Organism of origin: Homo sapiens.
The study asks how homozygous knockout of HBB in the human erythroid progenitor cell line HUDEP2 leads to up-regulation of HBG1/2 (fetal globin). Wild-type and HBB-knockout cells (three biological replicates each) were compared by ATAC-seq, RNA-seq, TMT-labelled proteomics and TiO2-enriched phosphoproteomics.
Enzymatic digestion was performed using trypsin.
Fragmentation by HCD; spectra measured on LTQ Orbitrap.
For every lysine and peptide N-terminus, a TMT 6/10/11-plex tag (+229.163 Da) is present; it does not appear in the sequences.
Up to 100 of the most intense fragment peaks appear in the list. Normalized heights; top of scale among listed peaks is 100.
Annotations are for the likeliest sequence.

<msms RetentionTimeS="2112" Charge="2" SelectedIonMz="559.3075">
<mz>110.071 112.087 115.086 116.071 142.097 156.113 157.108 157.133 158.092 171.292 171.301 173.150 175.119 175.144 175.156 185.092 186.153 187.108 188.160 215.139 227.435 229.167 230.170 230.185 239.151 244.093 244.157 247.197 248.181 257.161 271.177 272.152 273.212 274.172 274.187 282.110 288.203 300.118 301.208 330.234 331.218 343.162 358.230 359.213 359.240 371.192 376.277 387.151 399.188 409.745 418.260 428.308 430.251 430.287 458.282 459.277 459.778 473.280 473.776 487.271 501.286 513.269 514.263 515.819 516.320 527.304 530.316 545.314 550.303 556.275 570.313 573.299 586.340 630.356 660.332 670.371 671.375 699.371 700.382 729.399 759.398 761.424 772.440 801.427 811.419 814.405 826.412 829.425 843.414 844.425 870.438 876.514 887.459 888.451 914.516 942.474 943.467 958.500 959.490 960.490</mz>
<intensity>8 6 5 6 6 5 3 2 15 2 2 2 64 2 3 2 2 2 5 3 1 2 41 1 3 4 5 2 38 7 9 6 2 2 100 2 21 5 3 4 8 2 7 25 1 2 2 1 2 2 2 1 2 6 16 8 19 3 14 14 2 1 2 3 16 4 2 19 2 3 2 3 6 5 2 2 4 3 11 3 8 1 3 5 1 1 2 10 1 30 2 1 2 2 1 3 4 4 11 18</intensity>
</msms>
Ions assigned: y2 274.187, y1 175.119, whole tag 230.170, b6 844.425, b1 359.213, b3 545.314, b2 458.282, y1-NH3 158.092, a1 331.218, y7 759.398, y2-NH3 257.161, a2 430.287, R-NH3 immonium 112.087, int. PSD 300.118, b3-H2O 527.304, b5 729.399, y5-NH3 556.275, y5 573.299, y1-H2O 157.108, int. PSD-H2O 282.110, b6-H2O 826.412, int. PSDV 399.188, int. VSPS 371.192, y6 660.332, int. SP 185.092, int. VS 187.108, precursor-H2O++ 550.303, int. SPSD 387.151
Top hit: EVSPSDVR [high, 98%]
Modifications: only the fixed ones
Molecular formula: C44[13C]4H81N12[15N]O17
Theoretical neutral mass: 1116.5978 Da
Error: +2.4 ppm
Bond coverage: 6 of 7
Source protein: Protein ELYS (AHCTF1, Q8WYP5)
Protein positions: 1942-1949
Stretches of unproven order: P4-S5